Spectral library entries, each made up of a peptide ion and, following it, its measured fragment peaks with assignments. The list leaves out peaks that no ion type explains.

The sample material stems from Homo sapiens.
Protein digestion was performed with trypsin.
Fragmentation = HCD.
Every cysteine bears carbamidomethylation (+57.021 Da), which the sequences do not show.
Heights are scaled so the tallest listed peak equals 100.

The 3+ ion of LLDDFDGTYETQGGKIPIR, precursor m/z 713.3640
120.081 11 Imm-F
136.076 5 Imm-Y
175.119 11 y1
199.181 100 a2
227.176 37 b2
231.061 4 internal-DD
263.103 4 internal-DF
342.202 11 b3
344.146 7 internal-LDD
378.130 6 internal-DDF
385.256 50 y3
457.229 7 b4
485.296 5 y9++
493.156 3 internal-DDFD
498.340 13 y4
549.818 3 y10++
631.350 11 y11++
681.874 6 y12++
682.374 6 y12++ 13C
683.462 5 y6
701.380 5 y13-H2O++
710.384 43 y13++
740.480 17 y7
758.895 5 y14-H2O++
767.897 33 y14++
841.433 25 y15++
868.542 10 y8
898.945 21 y16++
947.458 12 y17-H2O++
956.460 89 y17++
969.584 16 y9
1013.000 15 y18++
1098.626 14 y10
1261.691 11 y11
Estimated confidence: confident, 99%